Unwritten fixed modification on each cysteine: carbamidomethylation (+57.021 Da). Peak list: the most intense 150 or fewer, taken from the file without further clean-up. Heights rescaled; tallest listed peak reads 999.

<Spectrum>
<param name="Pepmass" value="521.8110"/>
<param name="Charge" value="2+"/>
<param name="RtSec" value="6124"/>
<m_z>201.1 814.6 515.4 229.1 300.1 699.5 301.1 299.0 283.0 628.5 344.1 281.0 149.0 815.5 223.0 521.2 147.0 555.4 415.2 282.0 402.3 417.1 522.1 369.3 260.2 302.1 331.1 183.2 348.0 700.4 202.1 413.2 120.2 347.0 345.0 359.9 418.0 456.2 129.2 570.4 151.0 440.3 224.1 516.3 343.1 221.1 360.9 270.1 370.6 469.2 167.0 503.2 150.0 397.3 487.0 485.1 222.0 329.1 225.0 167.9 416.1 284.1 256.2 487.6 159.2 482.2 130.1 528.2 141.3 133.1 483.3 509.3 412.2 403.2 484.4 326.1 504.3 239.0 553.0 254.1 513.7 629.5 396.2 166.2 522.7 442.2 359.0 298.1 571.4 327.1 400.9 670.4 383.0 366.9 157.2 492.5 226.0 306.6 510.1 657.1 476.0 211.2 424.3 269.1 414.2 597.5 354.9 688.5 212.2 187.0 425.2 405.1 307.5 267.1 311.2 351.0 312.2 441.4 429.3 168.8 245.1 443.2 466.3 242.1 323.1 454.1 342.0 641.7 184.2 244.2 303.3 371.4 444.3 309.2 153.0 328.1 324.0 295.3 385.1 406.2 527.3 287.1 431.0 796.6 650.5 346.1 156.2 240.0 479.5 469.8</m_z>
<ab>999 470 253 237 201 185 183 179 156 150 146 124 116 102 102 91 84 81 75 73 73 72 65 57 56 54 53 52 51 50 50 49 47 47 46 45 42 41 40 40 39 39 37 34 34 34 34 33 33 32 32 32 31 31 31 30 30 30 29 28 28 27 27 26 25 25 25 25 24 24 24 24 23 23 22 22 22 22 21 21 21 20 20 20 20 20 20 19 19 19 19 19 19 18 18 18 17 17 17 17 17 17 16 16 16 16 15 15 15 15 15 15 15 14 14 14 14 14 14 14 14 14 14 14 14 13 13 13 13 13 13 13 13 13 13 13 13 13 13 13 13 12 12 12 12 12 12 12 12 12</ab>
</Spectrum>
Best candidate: DLDALLAALK (prob. 99%)
PTMs: none
Formula: C47H83N11O15
Precursor error: +0.4 ppm
Share of listed intensity explained: 43%
Bonds covered: 8 of 9
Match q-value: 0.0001
Observed mass: 1041.607 Da
Ions assigned: y1 at 147.0, a2 at 201.1, b2 at 229.1, y2 at 260.2, b3-H2O at 326.1, y3 at 331.1, b3 at 344.1, b4-H2O at 397.3, y4 at 402.3, y4 isotope at 403.2, b4 at 415.2, b4 isotope at 416.1, y5 at 515.4, y5 isotope at 516.3, b5 at 528.2, y6 at 628.5, y6 isotope at 629.5, y7 at 699.5, y7 isotope at 700.4, y8 at 814.6, y8 isotope at 815.5

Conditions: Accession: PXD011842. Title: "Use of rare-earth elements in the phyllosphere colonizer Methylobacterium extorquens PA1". Source organism: Methylorubrum extorquens PA1. Conditions of this sample: strain: PA1; material: bacterial cells; setting: in planta (Arabidopsis thaliana phyllosphere). enzyme=trypsin. Spectra were acquired by HCD fragmentation; the instrument was Orbitrap Fusion. Fragments were measured at unit resolution, so match them within 0.5 m/z.